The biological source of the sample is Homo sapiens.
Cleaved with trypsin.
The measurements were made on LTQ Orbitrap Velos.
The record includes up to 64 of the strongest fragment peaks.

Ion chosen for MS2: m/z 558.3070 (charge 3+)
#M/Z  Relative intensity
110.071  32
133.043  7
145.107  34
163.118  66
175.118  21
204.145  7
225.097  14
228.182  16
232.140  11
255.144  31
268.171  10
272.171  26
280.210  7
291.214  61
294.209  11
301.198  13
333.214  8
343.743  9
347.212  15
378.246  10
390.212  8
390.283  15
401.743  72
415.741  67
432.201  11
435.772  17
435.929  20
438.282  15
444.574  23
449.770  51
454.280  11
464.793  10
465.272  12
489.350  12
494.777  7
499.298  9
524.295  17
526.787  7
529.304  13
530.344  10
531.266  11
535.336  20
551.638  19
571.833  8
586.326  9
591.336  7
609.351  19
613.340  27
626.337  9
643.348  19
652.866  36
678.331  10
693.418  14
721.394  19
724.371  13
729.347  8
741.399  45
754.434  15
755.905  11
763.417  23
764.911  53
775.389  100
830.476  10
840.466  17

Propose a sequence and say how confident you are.
1. [iTRAQ4plex]-SHSGLK[iTRAQ4plex]PFVC[Carbamidomethyl]PR, 0.99

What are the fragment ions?
y1+	175.12
y2+	272.17
y3+	432.20
y4+	531.27
y5+	678.33
y6+	775.39
y7++	524.30
y9++	609.35
y10++	652.87
y11++	721.39
b1+	232.14
b5+	626.34
b6++	449.77
b8++	571.83
y2-NH3+	255.14
b11-NH3++	741.40
a1+	204.15
int. SGLK[iTRAQ4plex]	530.34
imm. H	110.07
imm. C(cam)	133.04
intact tag	145.11
Probable co-eluting peptide: [iTRAQ4plex]-FK[iTRAQ4plex]EHVQNNLPR, charge 3, m/z 557.32; its peaks: y4+ 499.30, y5+ 613.34, b3+ 693.42, b4+ 830.48, y7+ 840.47